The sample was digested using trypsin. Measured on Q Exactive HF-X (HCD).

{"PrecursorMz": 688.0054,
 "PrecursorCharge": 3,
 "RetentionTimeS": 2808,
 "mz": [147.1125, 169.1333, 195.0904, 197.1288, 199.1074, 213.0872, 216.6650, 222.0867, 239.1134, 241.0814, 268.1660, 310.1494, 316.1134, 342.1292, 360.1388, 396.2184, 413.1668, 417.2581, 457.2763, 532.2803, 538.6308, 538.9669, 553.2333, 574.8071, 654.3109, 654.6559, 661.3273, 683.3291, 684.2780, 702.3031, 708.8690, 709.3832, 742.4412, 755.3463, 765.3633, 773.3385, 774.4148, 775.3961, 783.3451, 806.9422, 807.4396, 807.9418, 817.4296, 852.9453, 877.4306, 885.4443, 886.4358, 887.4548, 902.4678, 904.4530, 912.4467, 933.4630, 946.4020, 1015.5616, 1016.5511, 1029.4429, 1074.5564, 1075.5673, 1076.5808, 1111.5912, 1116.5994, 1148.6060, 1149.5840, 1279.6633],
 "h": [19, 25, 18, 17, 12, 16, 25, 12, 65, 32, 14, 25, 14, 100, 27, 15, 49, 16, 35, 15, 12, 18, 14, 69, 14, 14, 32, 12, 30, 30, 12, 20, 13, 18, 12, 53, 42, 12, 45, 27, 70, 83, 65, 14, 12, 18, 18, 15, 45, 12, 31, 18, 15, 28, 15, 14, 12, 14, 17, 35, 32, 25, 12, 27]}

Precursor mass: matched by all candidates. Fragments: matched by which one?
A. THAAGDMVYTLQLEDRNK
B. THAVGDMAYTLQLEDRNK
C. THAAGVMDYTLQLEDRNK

The answer is A, THAAGDMVYTLQLEDRNK. Ion types: b and y; matched: 16 for A, 14 for B and 14 for C.

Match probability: 99%
Peak assignments:
* 147.1125 = y1
* 417.2581 = y3
* 532.2803 = y4
* 661.3273 = y5
* 774.4148 = y6
* 902.4678 = y7
* 1015.5616 = y8
* 1116.5994 = y9
* 1279.6633 = y10
* 912.4467 = y16²⁺
* 239.1134 = b2
* 310.1494 = b3
* 553.2333 = b6
* 684.2780 = b7
* 783.3451 = b8
* 946.4020 = b9
* 885.4443 = y7-NH3
* 1029.4429 = b10-H2O
* 755.3463 = a8